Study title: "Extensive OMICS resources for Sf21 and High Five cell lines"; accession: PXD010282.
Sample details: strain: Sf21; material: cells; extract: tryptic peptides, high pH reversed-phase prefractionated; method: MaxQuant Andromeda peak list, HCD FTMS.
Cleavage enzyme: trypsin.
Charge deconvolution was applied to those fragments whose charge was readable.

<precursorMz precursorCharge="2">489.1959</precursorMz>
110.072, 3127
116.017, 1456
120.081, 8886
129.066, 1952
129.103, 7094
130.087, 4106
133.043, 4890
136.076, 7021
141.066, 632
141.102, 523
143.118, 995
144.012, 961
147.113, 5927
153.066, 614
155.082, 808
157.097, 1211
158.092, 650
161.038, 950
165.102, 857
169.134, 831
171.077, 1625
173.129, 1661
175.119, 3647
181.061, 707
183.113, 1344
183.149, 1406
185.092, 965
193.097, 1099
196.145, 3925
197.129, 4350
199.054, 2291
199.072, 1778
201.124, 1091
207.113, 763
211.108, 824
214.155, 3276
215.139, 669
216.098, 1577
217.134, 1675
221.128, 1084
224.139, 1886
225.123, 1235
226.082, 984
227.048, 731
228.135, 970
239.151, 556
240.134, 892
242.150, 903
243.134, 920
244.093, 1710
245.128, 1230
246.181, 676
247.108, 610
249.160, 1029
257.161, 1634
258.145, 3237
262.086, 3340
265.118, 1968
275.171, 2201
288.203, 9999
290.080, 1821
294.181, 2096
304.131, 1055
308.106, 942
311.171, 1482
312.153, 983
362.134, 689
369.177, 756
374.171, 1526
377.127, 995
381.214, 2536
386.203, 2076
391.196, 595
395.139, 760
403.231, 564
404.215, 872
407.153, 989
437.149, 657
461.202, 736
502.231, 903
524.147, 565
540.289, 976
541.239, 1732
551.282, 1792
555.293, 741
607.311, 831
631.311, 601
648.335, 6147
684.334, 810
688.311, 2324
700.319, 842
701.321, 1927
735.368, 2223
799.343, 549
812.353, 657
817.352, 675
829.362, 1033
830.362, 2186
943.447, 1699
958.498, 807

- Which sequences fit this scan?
  - C[Carbamidomethyl]EFC[Carbamidomethyl]SFK (0.99)

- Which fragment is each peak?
  Imm-F 120.081, y(1)-H2O 129.103, y(1)-NH3 130.087, a(1) 133.043, y(1) 147.113, a(2) 262.086, b(2) 290.080, y(2) 294.181, FC[Carbamidomethyl]S-H2O internal 377.127, y(3) 381.214, FC[Carbamidomethyl]S internal 395.139, b(3) 437.149, y(4) 541.239, y(5) 688.311, y(6)-H2O 799.343, y(6) 817.352

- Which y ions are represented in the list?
  y1, y2, y3, y4, y5 and y6.

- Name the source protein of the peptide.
  MOG interacting and ectopic P-granules protein 1 (LOC118267516, A0A9R0D267, Spodoptera frugiperda), residues 652 to 658 (not unique: other genes encoding it, 4).

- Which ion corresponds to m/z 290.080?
  Identity of m/z 290.080: b(2) - the first 2 residues (CE), charge 1+.